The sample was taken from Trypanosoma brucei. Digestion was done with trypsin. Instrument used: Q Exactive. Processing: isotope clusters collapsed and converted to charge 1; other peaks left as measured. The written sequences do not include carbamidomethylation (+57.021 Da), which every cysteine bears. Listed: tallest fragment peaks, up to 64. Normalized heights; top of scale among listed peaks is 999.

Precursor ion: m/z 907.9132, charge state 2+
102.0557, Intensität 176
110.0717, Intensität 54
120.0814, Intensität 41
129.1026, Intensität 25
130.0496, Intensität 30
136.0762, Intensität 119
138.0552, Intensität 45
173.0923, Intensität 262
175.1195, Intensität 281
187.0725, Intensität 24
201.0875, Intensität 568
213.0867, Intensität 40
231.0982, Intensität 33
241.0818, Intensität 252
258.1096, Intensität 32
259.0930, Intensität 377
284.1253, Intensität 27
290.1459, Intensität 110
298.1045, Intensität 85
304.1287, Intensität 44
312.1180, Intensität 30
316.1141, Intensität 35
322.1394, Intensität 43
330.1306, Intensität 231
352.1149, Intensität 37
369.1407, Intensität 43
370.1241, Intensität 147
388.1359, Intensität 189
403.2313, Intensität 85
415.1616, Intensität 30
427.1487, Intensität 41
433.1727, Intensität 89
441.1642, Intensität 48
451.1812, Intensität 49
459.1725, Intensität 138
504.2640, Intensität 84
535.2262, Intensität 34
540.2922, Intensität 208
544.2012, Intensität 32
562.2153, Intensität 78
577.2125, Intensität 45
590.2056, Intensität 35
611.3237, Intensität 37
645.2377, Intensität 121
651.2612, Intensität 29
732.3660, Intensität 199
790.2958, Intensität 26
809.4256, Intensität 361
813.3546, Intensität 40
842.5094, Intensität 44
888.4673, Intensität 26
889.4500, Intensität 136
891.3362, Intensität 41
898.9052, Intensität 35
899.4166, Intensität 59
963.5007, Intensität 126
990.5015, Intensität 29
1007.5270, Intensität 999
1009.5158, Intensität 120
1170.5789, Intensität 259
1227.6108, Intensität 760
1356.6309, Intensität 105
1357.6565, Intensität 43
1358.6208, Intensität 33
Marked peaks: 175.1195 -> y(1) | 290.1459 -> y(2) | 403.2313 -> y(3) | 540.2922 -> y(4) | 611.3237 -> y(5) | 809.4256 -> y(7) | 1007.5270 -> y(9) | 504.2640 -> y(9) 2+ | 1170.5789 -> y(10) | 1227.6108 -> y(11) | 1356.6309 -> y(12) | 201.0875 -> b(2) | 330.1306 -> b(3) | 459.1725 -> b(4) | 645.2377 -> b(6) | 888.4673 -> y(8)-H2O | 889.4500 -> y(8)-NH3 | 990.5015 -> y(9)-NH3 | 312.1180 -> b(3)-H2O | 441.1642 -> b(4)-H2O | 790.2958 -> b(7)-H2O | 891.3362 -> b(8)-H2O | 173.0923 -> a(2) | 898.9052 -> prec-H2O 2+ | 899.4166 -> prec-NH3 2+ | 187.0725 -> int(EG) | 231.0982 -> int(EE-CO) | 241.0818 -> int(EE-H2O) | 259.0930 -> int(EE) | 298.1045 -> int(EEG-H2O) | 304.1287 -> int(GYT-H2O) | 316.1141 -> int(EEG) | 322.1394 -> int(GYT) | 370.1241 -> int(EEE-H2O) | 388.1359 -> int(EEE) | 451.1812 -> int(EGYT) | 102.0557 -> immonium E | 110.0717 -> immonium H | 136.0762 -> immonium Y
Candidate sequences:
#1 AEEEEGYTPPTAHLDR - 0.99
Modifications: none
Elemental formula: C77H115N21O30
Calculated monoisotopic mass: 1813.8119 Da
Bonds covered: 12 of 15
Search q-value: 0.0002
Order not fixed by the main ion series: A1-E2, T8-P9, P10-T11